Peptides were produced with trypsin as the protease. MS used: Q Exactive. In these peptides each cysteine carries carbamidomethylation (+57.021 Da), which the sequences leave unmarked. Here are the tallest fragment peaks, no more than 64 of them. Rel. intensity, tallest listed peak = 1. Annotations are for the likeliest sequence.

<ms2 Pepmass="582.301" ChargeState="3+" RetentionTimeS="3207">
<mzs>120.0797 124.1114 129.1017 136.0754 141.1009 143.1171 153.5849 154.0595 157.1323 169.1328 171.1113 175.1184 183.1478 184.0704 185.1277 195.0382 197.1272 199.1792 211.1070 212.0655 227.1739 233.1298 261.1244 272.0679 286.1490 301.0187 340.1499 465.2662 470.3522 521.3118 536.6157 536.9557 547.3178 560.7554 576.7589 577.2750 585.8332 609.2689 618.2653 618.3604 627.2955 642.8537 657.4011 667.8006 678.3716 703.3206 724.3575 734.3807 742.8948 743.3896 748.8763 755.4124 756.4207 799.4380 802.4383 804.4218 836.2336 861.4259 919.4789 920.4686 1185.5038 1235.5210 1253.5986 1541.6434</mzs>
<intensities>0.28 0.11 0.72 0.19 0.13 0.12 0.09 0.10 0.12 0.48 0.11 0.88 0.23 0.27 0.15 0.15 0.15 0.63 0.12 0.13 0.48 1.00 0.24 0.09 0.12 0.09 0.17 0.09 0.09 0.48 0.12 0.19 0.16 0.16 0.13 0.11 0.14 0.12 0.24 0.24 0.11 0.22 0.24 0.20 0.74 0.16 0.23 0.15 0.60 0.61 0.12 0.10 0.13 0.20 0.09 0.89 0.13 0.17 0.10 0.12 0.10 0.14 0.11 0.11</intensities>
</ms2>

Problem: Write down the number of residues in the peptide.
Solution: Residues: 14.

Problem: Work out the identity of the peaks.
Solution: {"233.13": "a2", "175.12": "y1", "678.37": "y11(2+)", "743.39": "y12(2+) isotope", "742.89": "y12(2+)", "521.31": "y8(2+)", "657.40": "y5", "261.12": "b2", "642.85": "y10(2+)", "799.44": "y13(2+)", "734.38": "y12-17(2+)", "197.13": "b2-64", "585.83": "y9(2+)", "286.15": "y2-17", "755.41": "y6-17"}

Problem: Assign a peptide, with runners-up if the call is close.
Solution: M[Oxidation]LEANELRDQLIQR (99%)

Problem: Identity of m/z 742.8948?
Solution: The peak at m/z 742.8948 belongs to y12(2+), i.e. the last 12 residues (EANELRDQLIQR), charge 2+.

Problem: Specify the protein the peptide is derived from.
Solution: Regulator of SigK (NITMOv2_2458, A0A0K2GD38), residues 181 to 194.

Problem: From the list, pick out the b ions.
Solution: b2.

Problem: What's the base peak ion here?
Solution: m/z 233.1298 is due to a2, that is, the first 2 residues (ML), charge 1+, minus CO.